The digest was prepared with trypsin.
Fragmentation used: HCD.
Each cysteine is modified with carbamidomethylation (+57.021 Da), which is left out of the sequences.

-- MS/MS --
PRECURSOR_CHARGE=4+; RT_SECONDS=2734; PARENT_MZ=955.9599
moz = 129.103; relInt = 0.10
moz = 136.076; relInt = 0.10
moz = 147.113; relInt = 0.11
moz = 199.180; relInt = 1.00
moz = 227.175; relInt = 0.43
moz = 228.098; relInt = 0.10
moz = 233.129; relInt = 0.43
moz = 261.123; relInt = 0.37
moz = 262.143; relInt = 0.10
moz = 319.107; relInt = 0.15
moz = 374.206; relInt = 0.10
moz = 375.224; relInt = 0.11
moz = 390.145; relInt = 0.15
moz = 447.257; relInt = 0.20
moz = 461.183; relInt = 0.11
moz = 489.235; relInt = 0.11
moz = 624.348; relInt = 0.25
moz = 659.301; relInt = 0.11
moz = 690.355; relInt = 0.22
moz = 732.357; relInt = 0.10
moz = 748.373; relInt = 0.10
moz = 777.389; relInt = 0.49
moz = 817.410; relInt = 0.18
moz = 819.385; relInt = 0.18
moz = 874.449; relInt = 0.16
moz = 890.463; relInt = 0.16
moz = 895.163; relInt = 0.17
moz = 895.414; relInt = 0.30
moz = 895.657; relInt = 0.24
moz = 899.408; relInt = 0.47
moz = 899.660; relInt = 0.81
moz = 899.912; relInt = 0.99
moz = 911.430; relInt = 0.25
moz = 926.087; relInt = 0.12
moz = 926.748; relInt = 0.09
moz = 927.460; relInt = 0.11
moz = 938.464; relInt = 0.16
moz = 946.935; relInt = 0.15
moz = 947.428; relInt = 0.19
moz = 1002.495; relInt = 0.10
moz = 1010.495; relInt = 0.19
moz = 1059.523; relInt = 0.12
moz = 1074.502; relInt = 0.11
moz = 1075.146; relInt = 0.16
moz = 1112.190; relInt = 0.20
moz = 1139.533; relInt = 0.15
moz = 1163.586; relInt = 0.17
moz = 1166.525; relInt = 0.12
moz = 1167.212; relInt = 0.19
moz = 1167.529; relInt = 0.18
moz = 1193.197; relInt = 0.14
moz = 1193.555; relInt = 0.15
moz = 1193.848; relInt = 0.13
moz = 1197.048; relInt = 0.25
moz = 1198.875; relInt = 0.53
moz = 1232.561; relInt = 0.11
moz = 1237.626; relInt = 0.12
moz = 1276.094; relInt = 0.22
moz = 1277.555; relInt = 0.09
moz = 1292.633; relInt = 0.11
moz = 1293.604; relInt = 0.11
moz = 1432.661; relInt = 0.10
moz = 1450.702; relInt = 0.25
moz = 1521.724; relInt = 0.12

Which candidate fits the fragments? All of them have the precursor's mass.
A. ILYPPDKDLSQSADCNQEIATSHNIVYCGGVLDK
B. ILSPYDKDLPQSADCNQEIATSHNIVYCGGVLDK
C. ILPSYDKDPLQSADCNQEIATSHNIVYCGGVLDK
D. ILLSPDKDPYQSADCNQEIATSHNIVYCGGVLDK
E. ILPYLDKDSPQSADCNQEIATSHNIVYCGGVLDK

Candidate E. A count of matched b and y ions gives 18 for A, 18 for B, 18 for C, 17 for D and 21 for E.

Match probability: 0.99
Peak assignments: a(2) (199.18), y(32)^3 (1198.88), b(2) (227.18), y(8) (911.43), y(21)^2 (1197.05), y(23)^2 (1276.09), y(30)^3 (1112.19), y(9) (1010.50), y(15)^2 (817.41), y(17)^2 (938.46), y(20)^2 (1139.53), y(31)^3 (1166.53), y(25)^3 (926.09), y(11) (1237.63), y(19)^2 (1059.52), internal-PYLD (489.24), y(1) (147.11), y(29)^3 (1074.50), y(22)^2 (1232.56), y(3) (375.22), internal-LPY (374.21), y(7) (748.37), Y immonium (136.08), y(1)-H2O (129.10), internal-PYLDKD (732.36), y(2) (262.14), y(18)^2 (1002.50)